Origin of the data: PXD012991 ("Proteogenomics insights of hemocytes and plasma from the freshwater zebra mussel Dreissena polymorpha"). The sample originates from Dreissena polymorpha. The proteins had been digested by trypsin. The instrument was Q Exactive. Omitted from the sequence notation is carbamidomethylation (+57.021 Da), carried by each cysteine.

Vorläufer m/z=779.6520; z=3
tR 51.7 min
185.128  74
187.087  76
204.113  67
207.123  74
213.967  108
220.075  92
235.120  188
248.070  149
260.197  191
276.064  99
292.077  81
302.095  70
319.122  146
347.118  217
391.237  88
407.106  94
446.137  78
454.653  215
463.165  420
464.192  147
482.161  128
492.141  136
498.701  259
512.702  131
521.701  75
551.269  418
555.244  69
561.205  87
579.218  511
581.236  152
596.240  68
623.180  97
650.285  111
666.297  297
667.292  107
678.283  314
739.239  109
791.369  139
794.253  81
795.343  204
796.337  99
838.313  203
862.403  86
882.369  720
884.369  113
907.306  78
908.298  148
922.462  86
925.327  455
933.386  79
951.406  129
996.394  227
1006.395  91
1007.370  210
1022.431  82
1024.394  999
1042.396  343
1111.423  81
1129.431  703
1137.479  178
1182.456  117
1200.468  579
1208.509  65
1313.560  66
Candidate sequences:
- WCPHNDDVIASCSEDCMIK | almost certain
Monoisotopic mass: 2335.9330 Da
Measured neutral mass: 2335.934 Da
Fragment ions:
y2: 260.197
y3: 391.237
y4: 551.269
y5: 666.297
y6: 795.343
y7: 882.369
y8: 1042.396
y8++: 521.701
y9: 1129.431
y10: 1200.468
y11: 1313.560
b2: 347.118
b4: 581.236
b7: 925.327
b7++: 463.165
b8: 1024.394
b8++: 512.702
b9: 1137.479
b10: 1208.509
y9-H2O: 1111.423
y10-H2O: 1182.456
b7-H2O: 907.306
b7-NH3: 908.298
b7-NH3++: 454.653
b8-H2O: 1006.395
b8-NH3: 1007.370
b10-NH3++: 596.240
a2: 319.122
a8: 996.394
int(IA): 185.128
int(PH-CO): 207.123
int(SC-CO): 220.075
int(PH): 235.120
int(SC): 248.070
int(DC): 276.064
int(CM): 292.077
int(DCM): 407.106
int(PHND): 464.192
int(HNDD): 482.161
int(CSED): 492.141
int(PHNDD): 579.218
int(PHNDDV): 678.283